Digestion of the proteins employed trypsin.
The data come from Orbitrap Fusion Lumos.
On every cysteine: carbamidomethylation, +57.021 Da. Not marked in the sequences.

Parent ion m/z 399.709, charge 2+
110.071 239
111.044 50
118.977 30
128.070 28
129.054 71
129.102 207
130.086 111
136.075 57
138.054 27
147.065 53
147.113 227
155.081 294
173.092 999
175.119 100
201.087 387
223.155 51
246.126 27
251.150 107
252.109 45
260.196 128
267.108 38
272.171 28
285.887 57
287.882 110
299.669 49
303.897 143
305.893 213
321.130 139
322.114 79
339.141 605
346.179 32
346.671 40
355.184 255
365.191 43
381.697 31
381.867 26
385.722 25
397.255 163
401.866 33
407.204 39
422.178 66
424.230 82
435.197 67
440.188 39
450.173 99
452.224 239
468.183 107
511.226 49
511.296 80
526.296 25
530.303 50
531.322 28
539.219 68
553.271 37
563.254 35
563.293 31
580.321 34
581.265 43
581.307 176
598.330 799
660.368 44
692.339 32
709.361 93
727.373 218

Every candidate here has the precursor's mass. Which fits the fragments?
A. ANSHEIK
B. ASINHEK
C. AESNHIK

AESNHIK, choice C.

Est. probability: 99%
Interpreted peaks:
ion	m/z
immonium H	110.071
y1-H2O	129.102
y1-NH3	130.086
y1	147.113
a2	173.092
b2	201.087
HI-CO internal	223.155
HI internal	251.150
NH internal	252.109
y2	260.196
y5²⁺	299.669
SNH-H2O internal	321.130
SNH internal	339.141
y6-H2O²⁺	355.184
NHI internal	365.191
y3	397.255
SNHI internal	452.224
ESNH internal	468.183
a5	511.226
y4	511.296
b5	539.219
y5-H2O	580.321
y5-NH3	581.307
y5	598.330
y6-H2O	709.361
y6	727.373